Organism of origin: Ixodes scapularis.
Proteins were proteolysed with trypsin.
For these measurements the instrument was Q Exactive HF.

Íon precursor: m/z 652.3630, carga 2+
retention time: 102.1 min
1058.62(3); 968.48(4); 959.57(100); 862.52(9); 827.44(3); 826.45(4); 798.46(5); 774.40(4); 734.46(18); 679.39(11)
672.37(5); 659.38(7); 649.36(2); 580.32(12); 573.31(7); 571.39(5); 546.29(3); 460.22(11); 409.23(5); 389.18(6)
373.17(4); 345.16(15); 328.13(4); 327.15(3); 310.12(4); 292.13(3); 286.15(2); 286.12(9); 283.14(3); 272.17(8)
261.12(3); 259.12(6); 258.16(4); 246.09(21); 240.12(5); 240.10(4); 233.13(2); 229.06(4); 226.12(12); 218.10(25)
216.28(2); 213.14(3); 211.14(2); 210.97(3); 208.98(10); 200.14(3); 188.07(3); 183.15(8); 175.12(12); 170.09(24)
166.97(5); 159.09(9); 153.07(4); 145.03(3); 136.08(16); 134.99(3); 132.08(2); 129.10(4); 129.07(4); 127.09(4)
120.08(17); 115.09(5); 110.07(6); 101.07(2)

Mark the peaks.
{"175.12": "y1", "571.39": "y5", "734.46": "y6", "862.52": "y7", "959.57": "y8", "246.09": "b2", "345.16": "b3", "229.06": "b2-NH3", "327.15": "b3-H2O", "328.13": "b3-NH3", "218.10": "a2", "226.12": "int PQ", "389.18": "int PQY", "460.22": "int PQYA", "573.31": "int PQYAI", "672.37": "int PQYAIV", "101.07": "imm Q", "136.08": "imm Y"}

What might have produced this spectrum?
- NMVPQYAIVIR (99%)

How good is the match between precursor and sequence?
The calculated m/z comes out at 652.3632, for an error of -0.3 ppm.

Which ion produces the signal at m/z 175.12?
Ion: y1. m/z: 175.12. Corresponds to the last residue (R), charge 1+.